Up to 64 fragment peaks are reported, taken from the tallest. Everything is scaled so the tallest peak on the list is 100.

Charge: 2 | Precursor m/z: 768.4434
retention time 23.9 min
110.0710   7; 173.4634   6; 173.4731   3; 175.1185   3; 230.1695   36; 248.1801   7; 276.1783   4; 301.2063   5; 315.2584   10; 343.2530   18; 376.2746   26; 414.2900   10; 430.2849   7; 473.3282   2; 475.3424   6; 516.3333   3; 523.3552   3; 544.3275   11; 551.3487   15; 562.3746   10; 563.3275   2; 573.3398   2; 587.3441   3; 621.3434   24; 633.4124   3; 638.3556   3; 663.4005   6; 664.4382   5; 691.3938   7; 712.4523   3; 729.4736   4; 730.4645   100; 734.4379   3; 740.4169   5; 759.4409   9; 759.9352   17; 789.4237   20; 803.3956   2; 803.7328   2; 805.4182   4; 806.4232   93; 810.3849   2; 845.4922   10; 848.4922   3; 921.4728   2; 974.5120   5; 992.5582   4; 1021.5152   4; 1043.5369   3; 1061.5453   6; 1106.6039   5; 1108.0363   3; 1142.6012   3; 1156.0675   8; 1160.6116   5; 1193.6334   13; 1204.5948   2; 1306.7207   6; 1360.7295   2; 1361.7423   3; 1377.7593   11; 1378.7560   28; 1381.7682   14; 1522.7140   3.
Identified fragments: 376.27 y1 | 475.34 y2 | 562.37 y3 | 633.41 y4 | 730.46 y5 | 845.49 y6 | 992.56 y7 | 1106.60 y8 | 1193.63 y9 | 343.25 b1 | 430.28 b2 | 544.33 b3 | 691.39 b4 | 806.42 b5 | 974.51 b7 | 1061.55 b8 | 1160.61 b9 | 712.45 y5-H2O | 1043.54 b8-H2O | 1142.60 b9-H2O | 315.26 a1 | 516.33 a3 | 663.40 a4 | 759.44 precursor-H2O 2+ | 759.94 precursor-NH3 2+ | 230.17 cleaved tag
Peptide call: [TMT6plex]-LSNFDPASVK[TMT6plex]
Confidence in the match: confident
Could also be: nothing close
Mods: a TMT 6/10/11-plex tag on the N-terminus and a TMT 6/10/11-plex tag on K10
Calculated monoisotopic mass: 1534.8761 Da
Precursor error: -2.5 ppm
Share of listed intensity explained: 64%
Bonds covered: 9 of 9
From protein: DUF952 domain-containing protein (CTHT_0052620, G0SDQ5)
Taxon: Chaetomium thermophilum
Precursor neutral mass: 1534.872 Da
Order not fixed by the main ion series: none

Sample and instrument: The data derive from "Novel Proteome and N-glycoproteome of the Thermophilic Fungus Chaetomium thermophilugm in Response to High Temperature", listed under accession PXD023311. The biological material was derived from Thermochaetoides thermophila. The protease used was trypsin. The mass spectrometer used was Q Exactive Plus, with HCD as the fragmentation method.